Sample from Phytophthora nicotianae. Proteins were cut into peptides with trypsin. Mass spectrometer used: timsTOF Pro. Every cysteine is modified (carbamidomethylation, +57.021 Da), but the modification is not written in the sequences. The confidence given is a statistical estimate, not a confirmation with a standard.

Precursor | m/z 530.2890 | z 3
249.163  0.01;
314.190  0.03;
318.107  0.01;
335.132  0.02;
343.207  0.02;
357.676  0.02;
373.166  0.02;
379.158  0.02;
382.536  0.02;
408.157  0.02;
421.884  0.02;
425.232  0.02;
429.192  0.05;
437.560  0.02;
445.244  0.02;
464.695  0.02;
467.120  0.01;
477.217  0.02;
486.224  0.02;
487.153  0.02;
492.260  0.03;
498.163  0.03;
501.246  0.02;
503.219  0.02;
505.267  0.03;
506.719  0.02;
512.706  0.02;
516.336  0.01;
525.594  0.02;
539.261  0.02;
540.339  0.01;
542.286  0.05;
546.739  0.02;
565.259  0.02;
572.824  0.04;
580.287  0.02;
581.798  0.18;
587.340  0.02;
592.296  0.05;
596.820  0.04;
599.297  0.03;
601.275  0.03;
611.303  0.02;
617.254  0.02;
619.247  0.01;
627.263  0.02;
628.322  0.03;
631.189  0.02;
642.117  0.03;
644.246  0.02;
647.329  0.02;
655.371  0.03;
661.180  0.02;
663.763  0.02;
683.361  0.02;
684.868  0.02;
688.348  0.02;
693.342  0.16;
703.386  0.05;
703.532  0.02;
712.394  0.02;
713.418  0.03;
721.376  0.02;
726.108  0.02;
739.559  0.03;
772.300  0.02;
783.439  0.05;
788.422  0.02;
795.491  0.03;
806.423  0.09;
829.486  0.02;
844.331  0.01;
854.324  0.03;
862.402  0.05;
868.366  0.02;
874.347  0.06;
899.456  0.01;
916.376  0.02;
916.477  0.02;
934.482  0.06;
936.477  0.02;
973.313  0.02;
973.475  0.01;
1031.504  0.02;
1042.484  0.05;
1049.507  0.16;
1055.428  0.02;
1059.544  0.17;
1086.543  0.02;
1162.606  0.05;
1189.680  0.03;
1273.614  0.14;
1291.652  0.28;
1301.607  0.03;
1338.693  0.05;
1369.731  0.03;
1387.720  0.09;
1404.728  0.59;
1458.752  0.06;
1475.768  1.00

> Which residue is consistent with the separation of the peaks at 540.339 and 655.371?
Gap 115.032: aspartate (D), residue mass 115.027.

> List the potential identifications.
IALELDQLTSDKDK
Confidence: 0.99

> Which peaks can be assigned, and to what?
505.267 -> y4; 592.296 -> y5; 693.342 -> y6; 806.423 -> y7; 934.482 -> y8; 1049.507 -> y9; 1162.606 -> y10; 581.798 -> y10(2+); 1291.652 -> y11; 1404.728 -> y12; 1475.768 -> y13; 540.339 -> b5; 655.371 -> b6; 783.439 -> b7; 788.422 -> y7-H2O; 916.477 -> y8-H2O; 1031.504 -> y9-H2O; 1273.614 -> y11-H2O; 1387.720 -> y12-NH3; 1458.752 -> y13-NH3; 486.224 -> internal-ELDQ

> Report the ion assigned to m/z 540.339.
m/z 540.339 is labelled b5, which refers to the first 5 residues (IALEL), charge 1+.

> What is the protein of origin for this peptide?
TOG domain-containing protein (L915_06308, W2H5L3), residues 942 to 955; number of other genes with the same peptide: 4.